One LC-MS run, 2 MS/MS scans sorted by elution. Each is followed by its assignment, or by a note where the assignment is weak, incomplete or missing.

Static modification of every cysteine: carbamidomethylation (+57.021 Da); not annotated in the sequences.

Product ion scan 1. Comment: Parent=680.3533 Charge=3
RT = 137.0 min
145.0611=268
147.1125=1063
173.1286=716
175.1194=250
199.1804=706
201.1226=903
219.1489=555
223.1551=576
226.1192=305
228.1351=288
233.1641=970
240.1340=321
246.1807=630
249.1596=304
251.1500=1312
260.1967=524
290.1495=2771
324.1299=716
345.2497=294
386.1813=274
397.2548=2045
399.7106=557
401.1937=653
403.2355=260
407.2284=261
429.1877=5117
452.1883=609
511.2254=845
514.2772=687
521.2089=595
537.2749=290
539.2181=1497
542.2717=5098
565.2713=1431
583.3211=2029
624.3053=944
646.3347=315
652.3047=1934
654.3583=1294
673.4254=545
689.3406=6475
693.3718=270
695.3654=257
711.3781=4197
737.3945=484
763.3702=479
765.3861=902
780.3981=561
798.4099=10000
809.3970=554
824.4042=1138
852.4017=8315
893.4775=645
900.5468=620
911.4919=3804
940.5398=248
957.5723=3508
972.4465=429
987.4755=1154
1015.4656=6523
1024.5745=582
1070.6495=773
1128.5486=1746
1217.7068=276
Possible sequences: unidentified
Measured neutral mass: 2038.038 Da

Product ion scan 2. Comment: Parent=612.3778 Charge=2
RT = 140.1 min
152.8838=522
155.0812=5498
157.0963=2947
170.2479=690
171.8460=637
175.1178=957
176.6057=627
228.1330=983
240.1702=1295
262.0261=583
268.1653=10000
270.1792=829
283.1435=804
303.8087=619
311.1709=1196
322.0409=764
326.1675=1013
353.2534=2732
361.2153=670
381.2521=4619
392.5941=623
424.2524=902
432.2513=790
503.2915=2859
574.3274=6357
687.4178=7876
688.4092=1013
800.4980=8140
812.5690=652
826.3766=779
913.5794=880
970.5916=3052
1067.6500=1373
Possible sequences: no reliable match
Measured neutral mass: 1222.741 Da

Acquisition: The sample analysed here came from Homo sapiens. The study asks how loss of the E3 ubiquitin ligase TRAF7, mutated in meningioma, rewires the proteome of primary meningeal cells. These shotgun proteome runs likely compare TRAF7 knockdown (shTRAF7) with GFP control knockdown (shGFP), in triplicate. Tryptic digests of meningeal cells; about 3 µg peptides on an Ultimate 3000 RSLCnano with in-house C18 column and 140 min gradient, coupled to a Q Exactive HF; data-dependent top-16 acquisition, positive mode, HCD. The sample: material: primary meningeal cells; extract: tryptic digest, total proteome. Proteins were proteolysed with trypsin. Acquisition was done on Q Exactive HF.